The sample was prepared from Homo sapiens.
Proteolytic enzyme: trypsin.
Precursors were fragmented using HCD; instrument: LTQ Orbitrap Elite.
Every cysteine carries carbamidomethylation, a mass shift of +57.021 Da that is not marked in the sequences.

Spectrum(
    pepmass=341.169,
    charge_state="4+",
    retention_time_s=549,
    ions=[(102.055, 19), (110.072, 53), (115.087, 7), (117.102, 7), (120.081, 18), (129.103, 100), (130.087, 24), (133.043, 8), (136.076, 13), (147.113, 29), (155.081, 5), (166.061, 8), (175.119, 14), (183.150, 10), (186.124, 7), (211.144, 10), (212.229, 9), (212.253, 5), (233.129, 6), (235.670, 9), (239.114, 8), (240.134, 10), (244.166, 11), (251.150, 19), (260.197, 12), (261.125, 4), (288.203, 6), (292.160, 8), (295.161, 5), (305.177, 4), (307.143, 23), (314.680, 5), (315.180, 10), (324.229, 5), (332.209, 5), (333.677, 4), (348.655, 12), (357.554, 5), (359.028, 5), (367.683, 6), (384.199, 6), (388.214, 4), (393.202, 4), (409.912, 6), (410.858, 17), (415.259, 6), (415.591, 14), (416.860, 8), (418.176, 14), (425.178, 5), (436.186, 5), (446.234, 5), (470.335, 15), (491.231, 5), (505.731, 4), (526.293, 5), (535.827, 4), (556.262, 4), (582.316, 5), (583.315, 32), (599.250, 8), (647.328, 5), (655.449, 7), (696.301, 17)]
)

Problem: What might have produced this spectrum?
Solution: IHTGEKPYECK, 90%

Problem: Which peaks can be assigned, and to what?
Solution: {"147.113": "y1", "307.143": "y2", "436.186": "y3", "599.250": "y4", "696.301": "y5", "348.655": "y5^2", "505.731": "y8^2", "556.262": "y9^2", "416.860": "y10^3", "251.150": "b2", "129.103": "y1-H2O", "130.087": "y1-NH3", "418.176": "y3-H2O", "425.178": "HTGE internal", "102.055": "immonium E", "110.072": "immonium H", "133.043": "immonium C(cam)", "136.076": "immonium Y"}